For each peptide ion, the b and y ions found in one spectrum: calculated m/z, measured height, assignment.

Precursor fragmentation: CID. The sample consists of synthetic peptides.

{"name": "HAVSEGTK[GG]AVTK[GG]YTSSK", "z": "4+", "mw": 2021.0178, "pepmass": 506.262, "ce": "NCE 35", "peakList": [[147.113, 2, "y1"], [209.103, 11, "b2"], [211.616, 1, "y4++"], [234.145, 7, "y2"], [262.627, 3, "b5++"], [276.480, 2, "y6+++"], [291.138, 4, "b6++"], [293.148, 6, "y5++"], [308.172, 11, "b3"], [308.823, 7, "b8+++"], [310.163, 2, "y7+++"], [321.177, 24, "y3"], [332.502, 5, "b9+++"], [341.661, 8, "b7++"], [343.185, 3, "y8+++"], [395.204, 13, "b4"], [399.207, 9, "b11+++"], [414.217, 27, "y6++"], [422.225, 50, "y4"], [447.577, 14, "y10+++"], [462.730, 21, "b8++"], [464.740, 56, "y7++"], [479.920, 25, "b12+++"], [481.260, 30, "y11+++"], [498.249, 100, "b9++"], [500.267, 2, "y12+++"], [514.275, 14, "y8++"], [524.246, 24, "b5"], [534.274, 12, "b13+++"], [543.281, 6, "y13+++"], [547.783, 17, "b10++"], [549.793, 25, "y9++"], [567.957, 16, "b14+++"], [572.292, 8, "y14+++"], [581.268, 16, "b6"], [585.288, 93, "y5"], [598.307, 26, "b11++"], [605.315, 5, "y15+++"], [625.978, 6, "b16+++"], [628.994, 8, "y16+++"], [670.862, 43, "y10++"], [682.315, 13, "b7"], [719.376, 9, "b12++"], [721.386, 14, "y11++"], [749.897, 21, "y12++"], [800.908, 3, "b13++"], [814.418, 2, "y13++"], [827.426, 7, "y6"], [857.934, 3, "y14++"], [928.473, 5, "y7"]]}

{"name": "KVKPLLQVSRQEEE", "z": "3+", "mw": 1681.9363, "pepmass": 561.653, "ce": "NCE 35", "peakList": [[228.171, 3, "b2"], [277.103, 3, "y2"], [340.247, 5, "b6++"], [356.266, 3, "b3"], [389.172, 2, "y6++"], [404.276, 11, "b7++"], [438.707, 8, "y7++"], [453.810, 18, "b8++"], [497.326, 8, "b9++"], [502.736, 2, "y8++"], [534.204, 3, "y4"], [566.402, 2, "b5"], [575.377, 7, "b10++"], [639.406, 11, "b11++"], [664.346, 8, "y11++"], [679.487, 13, "b6"], [690.305, 9, "y5"], [703.928, 53, "b12++"], [728.394, 15, "y12++"], [768.449, 100, "b13++"], [777.337, 71, "y6"], [807.545, 5, "b7"], [876.406, 31, "y7"], [1004.464, 5, "y8"]]}

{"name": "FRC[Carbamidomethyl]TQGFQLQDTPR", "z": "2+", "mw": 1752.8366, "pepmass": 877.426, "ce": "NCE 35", "peakList": [[272.172, 2, "y2"], [304.177, 5, "b2"], [373.219, 33, "y3"], [429.227, 4, "y7++"], [449.205, 1, "b7++"], [488.246, 2, "y4"], [502.762, 3, "y8++"], [513.235, 5, "b8++"], [531.272, 15, "y9++"], [565.255, 8, "b4"], [595.302, 6, "y10++"], [616.305, 12, "y5"], [633.806, 3, "b10++"], [645.826, 3, "y11++"], [691.320, 3, "b11++"], [693.314, 7, "b5"], [725.841, 5, "y12++"], [729.389, 10, "y6"], [741.843, 3, "b12++"], [750.335, 4, "b6"], [790.370, 12, "b13++"], [803.891, 12, "y13++"], [857.448, 1, "y7"], [897.404, 5, "b7"], [1004.516, 3, "y8"], [1025.462, 9, "b8"], [1061.537, 18, "y9"], [1138.546, 11, "b9"], [1189.596, 8, "y10"], [1266.605, 3, "b10"], [1290.644, 5, "y11"], [1381.632, 100, "b11"], [1450.674, 9, "y12"], [1482.679, 4, "b12"], [1579.732, 2, "b13"], [1606.775, 4, "y13"]]}